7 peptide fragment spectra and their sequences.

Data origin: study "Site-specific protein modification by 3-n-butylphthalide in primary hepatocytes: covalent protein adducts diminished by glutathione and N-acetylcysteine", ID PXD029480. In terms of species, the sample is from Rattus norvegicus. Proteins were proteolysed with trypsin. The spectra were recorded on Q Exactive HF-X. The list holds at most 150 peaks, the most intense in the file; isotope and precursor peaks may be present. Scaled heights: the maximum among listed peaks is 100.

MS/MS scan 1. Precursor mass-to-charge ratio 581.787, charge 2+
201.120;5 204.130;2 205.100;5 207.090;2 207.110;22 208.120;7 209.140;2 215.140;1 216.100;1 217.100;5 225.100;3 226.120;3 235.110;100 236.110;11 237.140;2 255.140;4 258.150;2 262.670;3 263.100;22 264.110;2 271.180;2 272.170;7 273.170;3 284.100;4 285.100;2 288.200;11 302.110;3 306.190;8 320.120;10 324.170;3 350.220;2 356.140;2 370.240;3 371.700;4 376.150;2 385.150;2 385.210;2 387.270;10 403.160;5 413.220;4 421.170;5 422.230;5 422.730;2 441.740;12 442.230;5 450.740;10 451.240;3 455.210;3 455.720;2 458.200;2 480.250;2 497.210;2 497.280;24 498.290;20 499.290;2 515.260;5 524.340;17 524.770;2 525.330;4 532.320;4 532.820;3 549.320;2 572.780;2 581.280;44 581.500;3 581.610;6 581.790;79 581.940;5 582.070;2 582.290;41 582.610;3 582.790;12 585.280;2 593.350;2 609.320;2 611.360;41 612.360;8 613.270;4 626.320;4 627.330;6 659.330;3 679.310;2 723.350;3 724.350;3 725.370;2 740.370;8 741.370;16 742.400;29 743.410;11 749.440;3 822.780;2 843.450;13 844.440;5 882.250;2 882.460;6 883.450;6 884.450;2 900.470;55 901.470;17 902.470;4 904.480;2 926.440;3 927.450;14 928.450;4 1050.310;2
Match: DFGTMSHVIR
Probability correct: 99%
Molecular formula: C50H79N15O15S; Theoretical neutral mass: 1161.5601 Da; Matched intensity: 49%; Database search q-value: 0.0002; Source protein: proton-translocating NAD(P)(+) transhydrogenase (Nnt, A0A8I6A0P0); Specificity: one end was not made by the enzyme
Explained peaks: a2 235.110 | b2 263.100 | y2-NH3 271.180 | y2 288.200 | b3-H2O 302.110 | y5++ 306.190 | b3 320.120 | internal HVI 350.220 | internal MSH 356.140 | y3-NH3 370.240 | y6++ 371.700 | y3 387.270 | b4-H2O 403.160 | y7-H2O++ 413.220 | b4 421.170 | y7++ 422.230 | y7++ iso1 422.730 | y8-H2O++ 441.740 | y8-NH3++ 442.230 | y8++ 450.740 | y8++ iso1 451.240 | y9-H2O++ 515.260 | y4 524.340 | parent-H2O++ 572.780 | y5-H2O 593.350 | y5 611.360 | y5 iso1 612.360 | y6-NH3 725.370 | y6 742.400 | y6 iso1 743.410 | y7 843.450 | y8-H2O 882.460 | y8-NH3 883.450 | y8-NH3 iso1 884.450 | y8 900.470 | y8 iso1 901.470 | y8 iso2 902.470

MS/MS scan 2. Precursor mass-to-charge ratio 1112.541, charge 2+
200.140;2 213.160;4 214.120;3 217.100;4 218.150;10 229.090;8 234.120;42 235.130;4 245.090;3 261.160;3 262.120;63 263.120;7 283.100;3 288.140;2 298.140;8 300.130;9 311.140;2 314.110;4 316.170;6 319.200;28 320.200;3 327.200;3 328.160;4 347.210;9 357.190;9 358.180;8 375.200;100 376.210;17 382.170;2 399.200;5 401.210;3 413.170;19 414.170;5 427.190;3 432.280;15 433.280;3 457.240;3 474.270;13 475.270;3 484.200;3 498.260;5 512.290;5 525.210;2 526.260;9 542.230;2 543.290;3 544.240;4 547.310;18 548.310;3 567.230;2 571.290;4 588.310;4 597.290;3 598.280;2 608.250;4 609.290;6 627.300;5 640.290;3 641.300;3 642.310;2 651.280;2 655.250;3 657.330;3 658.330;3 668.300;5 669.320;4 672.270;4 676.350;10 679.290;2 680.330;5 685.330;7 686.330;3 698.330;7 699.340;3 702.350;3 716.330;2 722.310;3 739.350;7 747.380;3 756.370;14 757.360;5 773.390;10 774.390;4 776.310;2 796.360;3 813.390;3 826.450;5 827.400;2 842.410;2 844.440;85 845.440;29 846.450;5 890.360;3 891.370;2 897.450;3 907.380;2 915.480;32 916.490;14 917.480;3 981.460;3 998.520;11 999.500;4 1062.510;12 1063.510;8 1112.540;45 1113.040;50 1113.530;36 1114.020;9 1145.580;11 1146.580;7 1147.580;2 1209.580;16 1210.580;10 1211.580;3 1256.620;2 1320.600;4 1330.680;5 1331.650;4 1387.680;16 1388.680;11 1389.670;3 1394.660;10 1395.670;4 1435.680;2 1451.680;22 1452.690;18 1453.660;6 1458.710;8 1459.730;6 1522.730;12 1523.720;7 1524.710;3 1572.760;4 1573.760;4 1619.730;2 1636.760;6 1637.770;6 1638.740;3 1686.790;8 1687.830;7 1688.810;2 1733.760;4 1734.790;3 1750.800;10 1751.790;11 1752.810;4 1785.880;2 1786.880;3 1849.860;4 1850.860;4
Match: NFLVNNAGGQFM[+15.9949]APAEDITAK
Probability correct: 99%
Molecular formula: C97H150N26O32S; Theoretical neutral mass: 2223.0630 Da; Matched intensity: 73%; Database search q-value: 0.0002; Source protein: Peroxisomal trans-2-enoyl-CoA reductase (Pecr, Q9WVK3); Specificity: one end was not made by the enzyme
Explained peaks: y2-H2O 200.140 | internal LV 213.160 | internal VN 214.120 | y2 218.150 | a2 234.120 | b2-NH3 245.090 | internal FL 261.160 | b2 262.120 | internal PAE 298.140 | internal NNA 300.130 | y3 319.200 | y3 iso1 320.200 | internal LVN 327.200 | internal VNN 328.160 | a3 347.210 | b3-H2O 357.190 | b3-NH3 358.180 | b3 375.200 | internal VNNA 399.200 | y4 432.280 | y4 iso1 433.280 | b4-NH3 457.240 | b4 474.270 | b4 iso1 475.270 | y5 547.310 | y5 iso1 548.310 | b5-NH3 571.290 | b5 588.310 | internal PAEDIT 627.300 | y6-H2O 658.330 | y12++ 669.320 | y6 676.350 | b6-NH3 685.330 | b6-NH3 iso1 686.330 | b6 702.350 | y7 747.380 | b7-NH3 756.370 | b7 773.390 | b7 iso1 774.390 | b8-NH3 813.390 | y8-NH3 827.400 | y8 844.440 | y8 iso1 845.440 | y8 iso2 846.450 | y9-H2O 897.450 | y9 915.480 | y9 iso1 916.490 | y10 1062.510 | y10 iso1 1063.510 | parent++ 1112.540 | parent++ iso1 1113.040 | y11-CH4SO 1145.580 | y11-CH4SO iso1 1146.580 | y11-CH4SO iso2 1147.580 | y11 1209.580 | y11 iso1 1210.580 | y11 iso2 1211.580 | y12-NH3 1320.600 | y14-CH4SO 1387.680 | y14-CH4SO iso1 1388.680 | y13 1394.660 | y13 iso1 1395.670 | y14 1451.680 | y14 iso1 1452.690 | y15-CH4SO 1458.710 | y15 1522.730 | y16-CH4SO 1572.760 | y16-CH4SO iso1 1573.760 | y16-NH3 1619.730 | y16 1636.760 | y16 iso1 1637.770 | y17-NH3 1733.760 | y17 1750.800 | y17 iso1 1751.790 | y18-CH4SO 1785.880 | y18-CH4SO iso1 1786.880 | y18 1849.860 | y18 iso1 1850.860

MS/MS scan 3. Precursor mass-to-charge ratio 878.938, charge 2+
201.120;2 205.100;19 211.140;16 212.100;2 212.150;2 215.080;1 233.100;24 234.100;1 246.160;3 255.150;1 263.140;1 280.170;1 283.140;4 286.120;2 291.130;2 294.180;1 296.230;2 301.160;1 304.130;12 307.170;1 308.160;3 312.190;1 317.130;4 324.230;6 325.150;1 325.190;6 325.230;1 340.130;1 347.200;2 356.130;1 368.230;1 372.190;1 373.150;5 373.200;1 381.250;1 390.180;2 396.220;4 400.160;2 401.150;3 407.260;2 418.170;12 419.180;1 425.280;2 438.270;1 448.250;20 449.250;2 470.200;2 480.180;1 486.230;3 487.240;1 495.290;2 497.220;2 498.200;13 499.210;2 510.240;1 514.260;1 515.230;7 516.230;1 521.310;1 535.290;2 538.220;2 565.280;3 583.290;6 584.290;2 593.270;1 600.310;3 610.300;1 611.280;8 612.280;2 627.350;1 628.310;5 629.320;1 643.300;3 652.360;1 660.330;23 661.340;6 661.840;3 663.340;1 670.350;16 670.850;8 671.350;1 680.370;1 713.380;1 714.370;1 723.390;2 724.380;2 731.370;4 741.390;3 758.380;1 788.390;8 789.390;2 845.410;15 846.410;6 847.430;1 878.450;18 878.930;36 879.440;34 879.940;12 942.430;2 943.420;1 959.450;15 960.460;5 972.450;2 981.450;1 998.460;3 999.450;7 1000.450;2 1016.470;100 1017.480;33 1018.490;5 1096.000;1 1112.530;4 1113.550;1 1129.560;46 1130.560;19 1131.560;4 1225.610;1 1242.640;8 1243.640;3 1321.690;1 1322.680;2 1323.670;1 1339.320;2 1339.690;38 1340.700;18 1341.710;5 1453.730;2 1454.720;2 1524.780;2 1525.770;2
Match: TMANPIIGNGGAPDTTAR
Probability correct: 99%
Molecular formula: C72H121N23O26S; Theoretical neutral mass: 1755.8574 Da; Matched intensity: 77%; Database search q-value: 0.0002; Source protein: Carbamoyl-phosphate synthase [ammonia], mitochondrial (Cps1, P07756); Specificity: one end was not made by the enzyme
Explained peaks: a2 205.100 | b2-H2O 215.080 | b2 233.100 | y2 246.160 | internal ANP 283.140 | b3-H2O 286.120 | b3 304.130 | internal PII 324.230 | internal PII iso1 325.230 | y3 347.200 | internal PIIG 381.250 | a4 390.180 | internal ANPI 396.220 | b4-H2O 400.160 | b4-NH3 401.150 | b4 418.170 | internal NPII 438.270 | y4 448.250 | y4 iso1 449.250 | internal PIIGN 495.290 | b5-H2O 497.220 | b5-NH3 498.200 | b5 515.230 | b5 iso1 516.230 | y12++ 565.280 | b6-H2O 610.300 | b6-NH3 611.280 | b6-NH3 iso1 612.280 | b6 628.310 | y6-NH3 643.300 | y6 660.330 | y14++ 670.350 | y14++ iso1 670.850 | y14++ iso2 671.350 | b7-H2O 723.390 | b7-NH3 724.380 | y7 731.370 | b7 741.390 | y8 788.390 | y8 iso1 789.390 | y9 845.410 | y9 iso1 846.410 | parent++ 878.930 | y10-NH3 942.430 | y10 959.450 | y10 iso1 960.460 | y11-H2O 998.460 | y11-NH3 999.450 | y11-NH3 iso1 1000.450 | y11 1016.470 | y11 iso1 1017.480 | y11 iso2 1018.490 | y12-NH3 1112.530 | y12 1129.560 | y12 iso1 1130.560 | y12 iso2 1131.560 | y13-NH3 1225.610 | y13 1242.640 | y13 iso1 1243.640 | y14-H2O 1321.690 | y14-NH3 1322.680 | y14 1339.690 | y14 iso1 1340.700 | y14 iso2 1341.710 | y15 1453.730 | y16 1524.780

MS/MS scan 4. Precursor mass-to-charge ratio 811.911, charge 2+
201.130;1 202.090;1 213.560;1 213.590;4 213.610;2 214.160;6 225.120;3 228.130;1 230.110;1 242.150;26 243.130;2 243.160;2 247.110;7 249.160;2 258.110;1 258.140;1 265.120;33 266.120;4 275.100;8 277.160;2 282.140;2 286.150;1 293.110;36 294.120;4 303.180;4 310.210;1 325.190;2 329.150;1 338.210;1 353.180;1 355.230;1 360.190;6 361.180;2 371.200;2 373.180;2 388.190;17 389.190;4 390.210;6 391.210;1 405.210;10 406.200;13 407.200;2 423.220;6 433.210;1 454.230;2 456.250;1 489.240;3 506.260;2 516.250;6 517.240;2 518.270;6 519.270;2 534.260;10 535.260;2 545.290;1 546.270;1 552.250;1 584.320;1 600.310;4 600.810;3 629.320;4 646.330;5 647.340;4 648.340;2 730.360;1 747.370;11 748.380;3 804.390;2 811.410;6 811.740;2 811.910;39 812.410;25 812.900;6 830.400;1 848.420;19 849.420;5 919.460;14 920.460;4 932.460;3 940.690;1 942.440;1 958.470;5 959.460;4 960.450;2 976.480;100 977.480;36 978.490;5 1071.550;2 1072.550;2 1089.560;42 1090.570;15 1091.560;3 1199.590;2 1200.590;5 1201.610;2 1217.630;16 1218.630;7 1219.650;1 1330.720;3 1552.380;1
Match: EYLQIGATTQQSQR
Probability correct: 99%
Molecular formula: C68H111N21O25; Theoretical neutral mass: 1621.8060 Da; Matched intensity: 82%; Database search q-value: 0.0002; Specificity: one end was not made by the enzyme
Explained peaks: internal LQ 242.150 | a2 265.120 | b2-H2O 275.100 | y2-NH3 286.150 | b2 293.110 | y2 303.180 | y3-NH3 373.180 | b3-H2O 388.190 | b3-H2O iso1 389.190 | y3 390.210 | y3 iso1 391.210 | b3 406.200 | b3 iso1 407.200 | a4 506.260 | b4-H2O 516.250 | b4-NH3 517.240 | y4 518.270 | y4 iso1 519.270 | b4 534.260 | b4 iso1 535.260 | y10++ 545.290 | y11-H2O++ 600.310 | y11-H2O++ iso1 600.810 | b5-H2O 629.320 | y5 646.330 | y6-NH3 730.360 | y6 747.370 | y6 iso1 748.380 | parent++ 811.910 | parent++ iso1 812.410 | y7-H2O 830.400 | y7 848.420 | y7 iso1 849.420 | y8 919.460 | y8 iso1 920.460 | y9-H2O 958.470 | y9-NH3 959.460 | b9-NH3 960.450 | y9 976.480 | y9 iso1 977.480 | y9 iso2 978.490 | y10-H2O 1071.550 | y10-NH3 1072.550 | y10 1089.560 | y10 iso1 1090.570 | y11-H2O 1199.590 | y11-NH3 1200.590 | y11 1217.630 | y11 iso1 1218.630 | y12 1330.720

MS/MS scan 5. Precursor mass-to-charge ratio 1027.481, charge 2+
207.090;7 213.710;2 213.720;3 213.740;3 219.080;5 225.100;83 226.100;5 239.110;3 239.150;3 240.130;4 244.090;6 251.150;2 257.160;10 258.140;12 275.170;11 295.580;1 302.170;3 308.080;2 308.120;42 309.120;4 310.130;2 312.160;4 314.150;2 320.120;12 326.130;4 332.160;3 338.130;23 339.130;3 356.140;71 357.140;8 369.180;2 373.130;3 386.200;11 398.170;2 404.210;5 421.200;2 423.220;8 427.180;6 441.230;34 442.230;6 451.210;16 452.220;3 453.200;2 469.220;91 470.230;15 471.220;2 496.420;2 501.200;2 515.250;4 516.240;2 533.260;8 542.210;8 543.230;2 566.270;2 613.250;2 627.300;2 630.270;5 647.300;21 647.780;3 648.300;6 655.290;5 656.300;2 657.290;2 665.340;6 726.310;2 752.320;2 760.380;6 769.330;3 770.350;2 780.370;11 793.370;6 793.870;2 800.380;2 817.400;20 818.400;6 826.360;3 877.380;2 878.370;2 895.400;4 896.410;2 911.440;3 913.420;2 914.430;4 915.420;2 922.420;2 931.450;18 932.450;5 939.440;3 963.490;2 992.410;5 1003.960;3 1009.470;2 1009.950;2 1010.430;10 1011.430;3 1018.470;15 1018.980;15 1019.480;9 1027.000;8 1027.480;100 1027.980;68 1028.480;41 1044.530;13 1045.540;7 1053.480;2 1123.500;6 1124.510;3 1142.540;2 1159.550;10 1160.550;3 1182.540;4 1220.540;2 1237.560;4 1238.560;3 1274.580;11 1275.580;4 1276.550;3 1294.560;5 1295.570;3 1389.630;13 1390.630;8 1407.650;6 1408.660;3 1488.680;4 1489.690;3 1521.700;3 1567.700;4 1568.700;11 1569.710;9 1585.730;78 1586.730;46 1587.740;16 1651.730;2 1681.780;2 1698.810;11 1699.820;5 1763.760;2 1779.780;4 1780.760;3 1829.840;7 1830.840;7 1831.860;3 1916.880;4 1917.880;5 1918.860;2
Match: HSMLPVDDDINGLNEEQK
Probability correct: 99%
Molecular formula: C85H136N24O33S; Theoretical neutral mass: 2052.9422 Da; Matched intensity: 82%; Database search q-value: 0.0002; Source protein: Isovaleryl-CoA dehydrogenase, mitochondrial (Ivd, P12007); Specificity: one end was not made by the enzyme
Explained peaks: b2-H2O 207.090 | internal SM 219.080 | b2 225.100 | internal NE 244.090 | y2-H2O 257.160 | y2-NH3 258.140 | y2 275.170 | internal SML-H2O 314.150 | internal SML 332.160 | b3-H2O 338.130 | b3-H2O iso1 339.130 | b3 356.140 | b3 iso1 357.140 | y3-H2O 386.200 | y3 404.210 | internal PVDD 427.180 | b4-H2O 451.210 | b4 469.220 | y4-H2O 515.250 | y4 533.260 | internal PVDDD 542.210 | b5 566.270 | y5-NH3 630.270 | y5 647.300 | b12++ 647.780 | y5 iso1 648.300 | internal PVDDDI 655.290 | b6 665.340 | y6 760.380 | b7 780.370 | y14++ 793.370 | y14++ iso1 793.870 | y7-NH3 800.380 | y7 817.400 | y7 iso1 818.400 | b8-H2O 877.380 | b8 895.400 | b8 iso1 896.410 | y8-H2O 913.420 | y8-NH3 914.430 | y16++ 915.420 | y8 931.450 | y8 iso1 932.450 | b9-H2O 992.410 | b9 1010.430 | b9 iso1 1011.430 | parent-H2O++ 1018.470 | parent-H2O++ iso1 1018.980 | parent-H2O++ iso2 1019.480 | parent++ 1027.480 | parent++ iso1 1027.980 | parent++ iso2 1028.480 | y9 1044.530 | y9 iso1 1045.540 | b10 1123.500 | b10 iso1 1124.510 | y10-NH3 1142.540 | y10 1159.550 | y10 iso1 1160.550 | b11-NH3 1220.540 | b11 1237.560 | b11 iso1 1238.560 | y11 1274.580 | y11 iso1 1275.580 | b12-H2O 1276.550 | b12 1294.560 | b12 iso1 1295.570 | y12 1389.630 | y12 iso1 1390.630 | b13 1407.650 | b13 iso1 1408.660 | y13 1488.680 | y13 iso1 1489.690 | b14 1521.700 | y14-H2O 1567.700 | y14-NH3 1568.700 | y14-NH3 iso1 1569.710 | y14 1585.730 | y14 iso1 1586.730 | y14 iso2 1587.740 | y15-NH3 1681.780 | y15 1698.810 | y15 iso1 1699.820 | b16 1779.780 | y16 1829.840 | y16 iso1 1830.840 | y17 1916.880 | y17 iso1 1917.880

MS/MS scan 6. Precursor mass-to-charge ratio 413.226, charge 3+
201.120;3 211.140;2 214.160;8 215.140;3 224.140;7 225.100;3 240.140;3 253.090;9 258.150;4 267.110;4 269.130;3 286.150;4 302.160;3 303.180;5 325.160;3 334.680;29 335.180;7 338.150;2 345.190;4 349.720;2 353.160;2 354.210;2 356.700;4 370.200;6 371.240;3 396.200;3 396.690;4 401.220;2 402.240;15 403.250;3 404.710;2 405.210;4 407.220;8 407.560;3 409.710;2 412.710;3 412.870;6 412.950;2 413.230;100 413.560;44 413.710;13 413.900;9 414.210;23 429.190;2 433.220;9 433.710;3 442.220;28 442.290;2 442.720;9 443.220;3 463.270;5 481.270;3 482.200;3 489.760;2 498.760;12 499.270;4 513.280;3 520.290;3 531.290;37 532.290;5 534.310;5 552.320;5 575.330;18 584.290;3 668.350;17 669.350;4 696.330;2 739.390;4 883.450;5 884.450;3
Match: QLLGSAHEVQR
Probability correct: 99%
Molecular formula: C52H88N18O17; Theoretical neutral mass: 1236.6575 Da; Matched intensity: 63%; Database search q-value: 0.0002; Specificity: one end was not made by the enzyme
Explained peaks: a2 214.160 | b2-H2O 224.140 | internal HE 267.110 | y2-NH3 286.150 | y2 303.180 | y5++ 334.680 | y5++ iso1 335.180 | internal AHE 338.150 | b7-H2O++ 345.190 | internal GSAH 353.160 | y6++ 370.200 | y3 402.240 | y7-H2O++ 404.710 | parent-H2O+++ 407.220 | parent-NH3+++ 407.560 | b8-H2O++ 409.710 | parent+++ 413.230 | y8-H2O++ 433.220 | y8-NH3++ 433.710 | y8++ 442.220 | y8++ iso1 442.720 | y8++ iso2 443.220 | b5-H2O 481.270 | y9-H2O++ 489.760 | y9++ 498.760 | y4-H2O 513.280 | y4 531.290 | y4 iso1 532.290 | b6-H2O 552.320 | y5 668.350 | y5 iso1 669.350 | y6 739.390 | y8 883.450 | y8 iso1 884.450

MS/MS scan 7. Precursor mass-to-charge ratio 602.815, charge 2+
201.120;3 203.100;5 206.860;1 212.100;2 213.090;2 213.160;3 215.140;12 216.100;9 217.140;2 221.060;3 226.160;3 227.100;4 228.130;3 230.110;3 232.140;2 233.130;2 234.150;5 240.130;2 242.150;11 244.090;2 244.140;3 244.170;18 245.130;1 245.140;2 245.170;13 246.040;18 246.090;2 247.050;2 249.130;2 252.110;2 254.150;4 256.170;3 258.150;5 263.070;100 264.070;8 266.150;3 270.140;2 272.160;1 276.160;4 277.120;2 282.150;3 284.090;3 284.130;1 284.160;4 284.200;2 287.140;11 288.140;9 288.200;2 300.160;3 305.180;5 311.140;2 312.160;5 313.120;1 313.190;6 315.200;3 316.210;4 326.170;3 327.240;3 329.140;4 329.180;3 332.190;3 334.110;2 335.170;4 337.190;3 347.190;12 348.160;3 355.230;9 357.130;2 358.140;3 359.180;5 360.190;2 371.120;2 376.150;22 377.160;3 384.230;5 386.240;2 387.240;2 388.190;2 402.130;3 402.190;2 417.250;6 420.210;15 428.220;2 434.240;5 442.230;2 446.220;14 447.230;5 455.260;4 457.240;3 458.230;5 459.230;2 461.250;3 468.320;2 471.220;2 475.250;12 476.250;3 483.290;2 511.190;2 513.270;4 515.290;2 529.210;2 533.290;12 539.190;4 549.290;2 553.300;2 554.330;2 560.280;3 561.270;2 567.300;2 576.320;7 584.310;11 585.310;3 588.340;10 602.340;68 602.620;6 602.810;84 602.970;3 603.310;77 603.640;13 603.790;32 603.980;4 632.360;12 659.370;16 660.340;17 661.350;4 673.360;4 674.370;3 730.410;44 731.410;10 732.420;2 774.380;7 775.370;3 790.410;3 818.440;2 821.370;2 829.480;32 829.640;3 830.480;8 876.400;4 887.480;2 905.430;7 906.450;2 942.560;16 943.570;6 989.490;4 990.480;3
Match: DM[+15.9949]IVAAIQAEK
Probability correct: 99%
Molecular formula: C51H89N13O18S; Theoretical neutral mass: 1203.6169 Da; Matched intensity: 31%; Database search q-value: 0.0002; Source protein: Histone H1.0 (H1-0, P43278); Specificity: one end was not made by the enzyme
Explained peaks: internal IV 213.160 | internal IQ 242.150 | y2-H2O 258.150 | b2 263.070 | y2 276.160 | y3-H2O 329.180 | y3 347.190 | a3 348.160 | b3-H2O 358.140 | b3 376.150 | internal IQAE 442.230 | y4-H2O 457.240 | y4-NH3 458.230 | y4-NH3 iso1 459.230 | y4 475.250 | y4 iso1 476.250 | b6-CH4SO 553.300 | y5 588.340 | y6 659.370 | y7 730.410 | y7 iso1 731.410 | y7 iso2 732.420 | y8 829.480 | y8 iso1 830.480 | y9 942.560 | y9 iso1 943.570